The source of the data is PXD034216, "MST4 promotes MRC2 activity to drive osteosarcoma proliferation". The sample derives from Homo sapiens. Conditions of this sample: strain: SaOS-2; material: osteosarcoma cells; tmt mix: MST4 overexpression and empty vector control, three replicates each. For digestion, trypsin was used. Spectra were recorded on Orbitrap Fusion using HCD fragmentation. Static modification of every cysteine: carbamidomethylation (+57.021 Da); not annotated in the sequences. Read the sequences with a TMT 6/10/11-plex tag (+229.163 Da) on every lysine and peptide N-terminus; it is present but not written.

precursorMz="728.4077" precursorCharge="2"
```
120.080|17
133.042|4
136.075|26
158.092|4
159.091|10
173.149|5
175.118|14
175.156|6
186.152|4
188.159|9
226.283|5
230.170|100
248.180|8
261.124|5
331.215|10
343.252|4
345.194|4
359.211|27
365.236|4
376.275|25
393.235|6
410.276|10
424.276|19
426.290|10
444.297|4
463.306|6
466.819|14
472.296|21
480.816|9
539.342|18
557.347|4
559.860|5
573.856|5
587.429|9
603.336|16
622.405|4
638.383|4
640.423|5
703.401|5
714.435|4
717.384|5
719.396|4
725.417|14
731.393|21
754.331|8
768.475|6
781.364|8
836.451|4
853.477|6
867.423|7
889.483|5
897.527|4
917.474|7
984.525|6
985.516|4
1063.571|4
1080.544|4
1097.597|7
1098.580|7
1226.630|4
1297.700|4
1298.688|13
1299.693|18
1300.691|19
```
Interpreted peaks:
mz,ion
376.275,y1 +K
539.342,y2 +Y
725.417,y3 +W
853.477,y4 +Q
984.525,y5 +M
1097.597,y6 +L
359.211,b1 +E
472.296,b2 +L
603.336,b3 +M
731.393,b4 +Q
917.474,b5 +W
1080.544,b6 +Y
836.451,y4-NH3
331.215,a1
444.297,a2
703.401,a4
889.483,a5
719.396,precursor-H2O^2
136.075,immonium Y
159.091,immonium W
230.170,intact tag
Plausible peptides:
1) ELMQWYK, probability 99%
Modified residues: only the fixed ones
Matched intensity: 52%
Neutral mass: 1454.801 Da